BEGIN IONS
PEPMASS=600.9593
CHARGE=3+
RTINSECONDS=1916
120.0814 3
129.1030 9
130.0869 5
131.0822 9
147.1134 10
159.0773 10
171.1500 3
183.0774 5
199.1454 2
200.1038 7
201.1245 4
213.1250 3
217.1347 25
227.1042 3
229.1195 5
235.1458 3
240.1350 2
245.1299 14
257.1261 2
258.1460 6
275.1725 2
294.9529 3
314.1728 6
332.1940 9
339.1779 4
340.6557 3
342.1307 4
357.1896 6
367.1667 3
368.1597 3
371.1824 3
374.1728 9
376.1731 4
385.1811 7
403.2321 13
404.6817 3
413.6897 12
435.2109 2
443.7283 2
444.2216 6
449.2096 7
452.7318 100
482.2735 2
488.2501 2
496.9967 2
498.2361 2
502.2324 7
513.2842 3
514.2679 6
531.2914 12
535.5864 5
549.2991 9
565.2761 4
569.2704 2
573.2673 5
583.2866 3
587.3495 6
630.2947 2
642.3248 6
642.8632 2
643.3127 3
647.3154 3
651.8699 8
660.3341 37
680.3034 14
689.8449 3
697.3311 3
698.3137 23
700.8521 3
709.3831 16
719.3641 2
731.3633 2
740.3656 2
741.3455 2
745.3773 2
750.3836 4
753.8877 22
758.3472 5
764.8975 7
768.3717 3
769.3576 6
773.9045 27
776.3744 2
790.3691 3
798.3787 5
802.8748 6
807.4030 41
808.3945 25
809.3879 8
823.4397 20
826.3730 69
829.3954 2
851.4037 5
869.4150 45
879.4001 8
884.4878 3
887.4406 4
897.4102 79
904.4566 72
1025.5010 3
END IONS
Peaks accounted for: 120.0814 -> imm. F, 129.1030 -> y1-18, 130.0869 -> y1-17, 147.1134 -> y1, 183.0774 -> b2-18, 200.1038 -> int(QA), 217.1347 -> int(PF-28), 227.1042 -> int(PE), 245.1299 -> int(PF), 257.1261 -> int(QAG), 258.1460 -> y2-17, 275.1725 -> y2, 332.1940 -> y3, 339.1779 -> b3-18, 340.6557 -> b6-18^2+, 342.1307 -> int(PED), 357.1896 -> b3, 374.1728 -> int(PFE), 376.1731 -> b7-18^2+, 385.1811 -> b7^2+, 403.2321 -> y4, 404.6817 -> b8-18^2+, 413.6897 -> b8^2+, 443.7283 -> y8-18^2+, 444.2216 -> y8-17^2+, 449.2096 -> b9^2+, 452.7318 -> y8^2+, 488.2501 -> y9^2+, 498.2361 -> int(RPED), 502.2324 -> int(PFEQ), 514.2679 -> y5-17, 531.2914 -> y5, 565.2761 -> b5-18, 573.2673 -> int(PFEQA), 583.2866 -> b5, 630.2947 -> int(PFEQAG), 642.3248 -> y6-18, 643.3127 -> y6-17, 660.3341 -> y6, 680.3034 -> b6-18, 698.3137 -> b6, 769.3576 -> b7, 790.3691 -> y7-17, 798.3787 -> a8, 807.4030 -> y7, 826.3730 -> b8, 869.4150 -> a9, 879.4001 -> b9-18, 897.4102 -> b9, 904.4566 -> y8
Putative peptide: EARPEDAGAPFEQAGQK
Confidence: 0.99
Precursor error: +6.8 ppm; Bond coverage: 13 of 16; Protein match: Epidermal growth factor receptor kinase substrate 8-like protein 2 (EPS8L2, Q9H6S3); Protein positions: 548-564; Precursor neutral mass: 1799.856 Da

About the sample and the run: The sample analysed here came from Homo sapiens. Fragmentation was carried out by HCD.